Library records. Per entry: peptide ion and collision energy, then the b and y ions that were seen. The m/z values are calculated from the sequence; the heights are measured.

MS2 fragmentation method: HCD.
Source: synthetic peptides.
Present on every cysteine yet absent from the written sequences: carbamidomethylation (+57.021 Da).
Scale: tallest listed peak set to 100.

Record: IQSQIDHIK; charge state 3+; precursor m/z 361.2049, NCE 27
840.457	14 [y7]
822.410	4 [b7]
753.425	12 [y6]
625.367	99 [y5]
512.283	100 [y4]
484.762	7 [y8(2+)]
457.241	5 [b4]
420.732	36 [y7(2+)]
397.256	66 [y3]
377.216	7 [y6(2+)]
329.182	10 [b3]
313.187	5 [y5(2+)]
260.197	42 [y2]
256.645	3 [y4(2+)]
242.150	40 [b2]
199.132	7 [y3(2+)]
147.113	58 [y1]

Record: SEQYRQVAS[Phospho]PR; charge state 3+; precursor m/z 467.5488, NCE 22
792.363	7 [b6]
664.305	2 [b5]
657.304	7 [y10(2+)]
609.276	5 [y5]
592.782	100 [y9(2+)]
528.753	39 [y8(2+)]
510.207	15 [y4]
447.221	11 [y7(2+)]
446.220	6 [b7(2+)]
439.170	4 [y3]
396.685	8 [b6(2+)]
369.171	3 [y6(2+)]
345.140	7 [b3]
332.656	3 [b5(2+)]
272.172	35 [y2]
217.082	38 [b2]
175.119	2 [y1]

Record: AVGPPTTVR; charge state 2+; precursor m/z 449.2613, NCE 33
727.410	78 [y7]
670.388	15 [y6]
573.336	100 [y5]
476.283	10 [y4]
375.235	4 [y3]
364.208	3 [y7(2+)]
335.698	43 [y6(2+)]
287.171	11 [y5(2+)]
274.187	2 [y2]
228.134	5 [b3]
175.119	8 [y1]
171.113	20 [b2]

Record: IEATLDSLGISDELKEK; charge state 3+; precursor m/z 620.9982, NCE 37
1446.769	4 [y13]
1333.685	25 [y12]
1218.658	22 [y11]
1131.626	19 [y10]
1018.542	94 [y9]
1013.551	2 [b10]
961.520	19 [y8]
900.467	3 [b9]
874.452	2 [y16(2+)]
848.436	88 [y7]
809.930	2 [y15(2+)]
774.412	3 [y14(2+)]
761.404	21 [y6]
730.362	4 [b7]
723.888	3 [y13(2+)]
667.346	7 [y12(2+)]
646.377	29 [y5]
643.330	4 [b6]
609.832	5 [y11(2+)]
566.316	4 [y10(2+)]
528.303	3 [b5]
517.334	28 [y4]
509.774	6 [y9(2+)]
481.264	2 [y8(2+)]
424.722	8 [y7(2+)]
415.219	6 [b4]
404.250	42 [y3]
314.171	10 [b3]
276.155	19 [y2]
243.134	100 [b2]
147.113	10 [y1]

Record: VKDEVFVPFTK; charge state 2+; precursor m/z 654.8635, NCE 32
1209.651	1 [y10]
1081.556	38 [y9]
1061.567	1 [b9]
966.529	10 [y8]
837.487	10 [y7]
817.445	8 [b7]
738.419	18 [y6]
718.377	9 [b6]
605.329	24 [y10(2+)]
591.350	10 [y5]
571.309	4 [b5]
492.282	100 [y4]
472.240	6 [b4]
395.229	5 [y3]
343.198	10 [b3]
248.160	17 [y2]
228.171	15 [b2]
147.113	6 [y1]

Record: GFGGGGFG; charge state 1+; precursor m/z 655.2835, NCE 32
598.262	8 [y7]
580.251	14 [b7]
451.194	26 [y6]
433.183	70 [b6]
394.172	12 [y5]
376.162	98 [b5]
337.151	11 [y4]
319.140	54 [b4]
280.129	19 [y3]
262.119	40 [b3]
223.108	100 [y2]
205.097	54 [b2]

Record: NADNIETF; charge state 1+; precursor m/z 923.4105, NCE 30
528.241	62 [b5]
415.157	100 [b4]
301.114	30 [b3]
186.087	59 [b2]
166.086	19 [y1]

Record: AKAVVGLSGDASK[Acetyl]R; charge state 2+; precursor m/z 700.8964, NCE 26
1201.654	36 [y12]
1130.616	23 [y11]
1031.548	78 [y10]
932.480	100 [y9]
898.499	3 [b10]
875.458	19 [y8]
762.374	46 [y7]
726.451	10 [b8]
675.342	22 [y6]
665.378	5 [y13(2+)]
639.419	18 [b7]
526.335	4 [b6]
503.294	11 [y4]
469.313	25 [b5]
370.245	25 [b4]
271.176	11 [b3]
200.139	20 [b2]

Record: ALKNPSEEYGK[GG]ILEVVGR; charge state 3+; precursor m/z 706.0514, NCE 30
1376.753	2 [y11]
1331.659	2 [b11]
1247.711	6 [y10]
1089.521	6 [b10]
1084.647	19 [y9]
1032.500	7 [b9]
1027.626	6 [y8]
966.513	13 [y16(2+)]
902.465	11 [y15(2+)]
893.473	3 [b15(2+)]
869.436	11 [b8]
845.444	41 [y14(2+)]
843.938	2 [b14(2+)]
796.918	4 [y13(2+)]
785.488	63 [y7]
779.417	3 [b13(2+)]
753.402	1 [y12(2+)]
740.394	7 [b7]
722.875	6 [b12(2+)]
688.880	2 [y11(2+)]
672.404	100 [y6]
666.333	11 [b11(2+)]
624.359	5 [y10(2+)]
611.351	2 [b6]
559.320	55 [y5]
542.827	7 [y9(2+)]
524.319	2 [b5]
514.317	7 [y8(2+)]
430.277	30 [y4]
427.266	33 [b4]
331.209	18 [y3]
313.223	6 [b3]
232.140	20 [y2]
185.128	7 [b2]
175.119	6 [y1]

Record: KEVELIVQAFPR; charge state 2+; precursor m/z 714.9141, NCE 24
1300.726	60 [y11]
1171.683	78 [y10]
1157.656	31 [b10]
1072.615	59 [y9]
1010.588	18 [b9]
943.572	58 [y8]
939.551	16 [b8]
830.488	97 [y7]
811.492	26 [b7]
717.404	100 [y6]
712.424	54 [b6]
618.336	44 [y5]
599.340	47 [b5]
490.277	32 [y4]
486.256	22 [b4]
419.240	30 [y3]
357.213	25 [b3]
272.172	49 [y2]
258.145	14 [b2]
175.119	3 [y1]

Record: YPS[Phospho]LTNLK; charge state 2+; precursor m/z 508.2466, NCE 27
869.380	2 [b7]
852.423	7 [y7]
755.370	11 [y6]
588.372	5 [y5]
475.287	5 [y4]
428.122	2 [b3]
426.715	100 [y7(2+)]
374.240	2 [y3]
261.123	13 [b2]
260.197	3 [y2]
147.113	8 [y1]

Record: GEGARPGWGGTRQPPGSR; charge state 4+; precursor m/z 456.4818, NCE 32
676.845	10 [y13(2+)]
641.337	1 [y6]
628.318	3 [y12(2+)]
625.305	1 [b7]
599.807	2 [y11(2+)]
550.269	2 [b17(3+)]
546.285	100 [y16(3+)]
527.278	4 [y15(3+)]
513.278	5 [y5]
506.768	11 [y10(2+)]
503.599	1 [y14(3+)]
478.257	2 [y9(2+)]
451.565	2 [y13(3+)]
416.225	3 [y4]
257.143	1 [y5(2+)]
187.071	6 [b2]
175.119	2 [y1]

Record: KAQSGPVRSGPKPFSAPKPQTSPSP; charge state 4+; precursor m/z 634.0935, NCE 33
1193.675	3 [b12]
1096.563	2 [y11]
1065.580	3 [b11]
1023.566	3 [b20(2+)]
1009.531	3 [y10]
968.527	2 [b10]
959.536	3 [b19(2+)]
938.494	6 [y9]
911.506	10 [b9]
911.010	11 [b18(2+)]
846.963	5 [b17(2+)]
806.768	18 [b24(3+)]
798.436	26 [b16(2+)]
777.757	4 [b23(3+)]
762.918	5 [b15(2+)]
745.406	28 [b22(3+)]
736.059	3 [y22(3+)]
719.402	7 [b14(2+)]
716.396	6 [b21(3+)]
713.346	3 [y7]
707.048	3 [y21(3+)]
682.713	3 [b20(3+)]
668.373	3 [b7]
645.867	2 [b13(2+)]
640.027	4 [b19(3+)]
607.676	4 [b18(3+)]
597.341	28 [b12(2+)]
564.978	3 [b17(3+)]
533.294	7 [b11(2+)]
532.627	7 [b16(3+)]
508.948	1 [b15(3+)]
484.767	2 [b10(2+)]
479.937	7 [b14(3+)]
472.251	2 [b5]
430.914	3 [b13(3+)]
415.230	1 [b4]
412.741	2 [b8(2+)]
387.187	2 [y4]
328.198	4 [b3]
300.155	21 [y3]
203.103	13 [y2]
200.139	4 [b2]
116.071	100 [y1]